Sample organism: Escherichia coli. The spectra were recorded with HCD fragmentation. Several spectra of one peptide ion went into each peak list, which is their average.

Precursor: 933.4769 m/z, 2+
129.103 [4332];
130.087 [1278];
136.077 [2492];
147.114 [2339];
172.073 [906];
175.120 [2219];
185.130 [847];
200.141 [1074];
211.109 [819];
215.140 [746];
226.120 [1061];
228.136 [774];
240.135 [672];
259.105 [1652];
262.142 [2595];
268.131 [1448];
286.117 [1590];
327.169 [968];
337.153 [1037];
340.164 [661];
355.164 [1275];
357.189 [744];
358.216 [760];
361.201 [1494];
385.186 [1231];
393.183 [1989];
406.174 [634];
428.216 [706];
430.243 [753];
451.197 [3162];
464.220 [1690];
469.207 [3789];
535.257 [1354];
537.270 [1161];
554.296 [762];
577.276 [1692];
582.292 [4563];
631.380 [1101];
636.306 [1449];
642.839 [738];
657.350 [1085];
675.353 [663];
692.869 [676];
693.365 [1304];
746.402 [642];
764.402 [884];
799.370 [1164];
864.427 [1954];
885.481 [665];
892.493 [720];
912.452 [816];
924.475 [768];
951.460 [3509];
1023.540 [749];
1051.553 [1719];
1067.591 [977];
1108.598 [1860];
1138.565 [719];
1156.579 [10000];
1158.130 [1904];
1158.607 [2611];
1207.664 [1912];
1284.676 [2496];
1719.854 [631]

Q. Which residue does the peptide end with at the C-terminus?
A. Lysine [K].

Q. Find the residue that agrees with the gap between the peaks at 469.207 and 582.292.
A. They sit 113.085 apart, and that matches leucine or isoleucine (L/I) (residue mass 113.084).

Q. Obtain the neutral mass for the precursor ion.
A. Neutral mass: 1864.939 Da; formula: (m/z − 1.00728) × 2.

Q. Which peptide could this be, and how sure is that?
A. Q[Gln->pyro-Glu]VGSNIKPFLYTAAMDK
Estimated confidence: high, 99%
Alternatives: none close

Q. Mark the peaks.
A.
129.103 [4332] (y1-H2O);
130.087 [1278] (y1-NH3);
136.077 [2492] (immonium Y);
147.114 [2339] (y1);
172.073 [906] (?);
175.120 [2219] (?);
185.130 [847] (?);
200.141 [1074] (int NI-CO);
211.109 [819] (b2);
215.140 [746] (?);
226.120 [1061] (?);
228.136 [774] (int NI);
240.135 [672] (a3);
259.105 [1652] (int GSN);
262.142 [2595] (y2);
268.131 [1448] (b3);
286.117 [1590] (?);
327.169 [968] (a4);
337.153 [1037] (b4-H2O);
340.164 [661] (?);
355.164 [1275] (b4);
357.189 [744] (?);
358.216 [760] (int PFL);
361.201 [1494] (?);
385.186 [1231] (?);
393.183 [1989] (y3);
406.174 [634] (?);
428.216 [706] (?);
430.243 [753] (?);
451.197 [3162] (b5-H2O);
464.220 [1690] (y4);
469.207 [3789] (b5);
535.257 [1354] (y5);
537.270 [1161] (?);
554.296 [762] (a6);
577.276 [1692] (?);
582.292 [4563] (b6);
631.380 [1101] (?);
636.306 [1449] (y6);
642.839 [738] (y11++);
657.350 [1085] (b12-H2O++);
675.353 [663] (?);
692.869 [676] (b13-H2O++);
693.365 [1304] (b7-NH3);
746.402 [642] (?);
764.402 [884] (?);
799.370 [1164] (y7);
864.427 [1954] (?);
885.481 [665] (?);
892.493 [720] (?);
912.452 [816] (y8);
924.475 [768] (parent-H2O++);
951.460 [3509] (?);
1023.540 [749] (?);
1051.553 [1719] (?);
1067.591 [977] (b10);
1108.598 [1860] (?);
1138.565 [719] (y10-H2O);
1156.579 [10000] (y10);
1158.130 [1904] (?);
1158.607 [2611] (?);
1207.664 [1912] (?);
1284.676 [2496] (y11);
1719.854 [631] (b16)

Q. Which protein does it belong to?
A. Penicillin-binding protein 1A (mrcA, P02918), residues 462 to 478.